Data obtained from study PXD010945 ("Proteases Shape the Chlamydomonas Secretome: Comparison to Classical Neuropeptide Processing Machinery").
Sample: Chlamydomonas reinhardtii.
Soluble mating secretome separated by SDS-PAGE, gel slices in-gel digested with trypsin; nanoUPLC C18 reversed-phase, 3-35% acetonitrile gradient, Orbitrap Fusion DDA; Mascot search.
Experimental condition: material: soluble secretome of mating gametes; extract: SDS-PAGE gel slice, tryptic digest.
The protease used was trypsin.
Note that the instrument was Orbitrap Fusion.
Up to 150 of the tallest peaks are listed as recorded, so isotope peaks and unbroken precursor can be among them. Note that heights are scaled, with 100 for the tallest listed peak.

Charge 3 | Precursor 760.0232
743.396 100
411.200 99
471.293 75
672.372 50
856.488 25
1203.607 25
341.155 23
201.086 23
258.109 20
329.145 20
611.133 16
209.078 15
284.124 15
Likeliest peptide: GAEAAGGSGSGSSVAEM[Oxidation]IASNPNLK (prob. 90%)
Calculated mass: 2277.0543 Da; Precursor mass error: -2.9 ppm; Intensity explained: 47%; Taxon: Chlamydomonas reinhardtii; Residues the ladder does not order: G1-E3, A5-V14, A15-M17, I18-A19, S20-N21, P22-K25
Fragment ions:
201.086	internal-AE
258.109	b3
329.145	b4
471.293	y4
672.372	y6
856.488	y8
1203.607	y11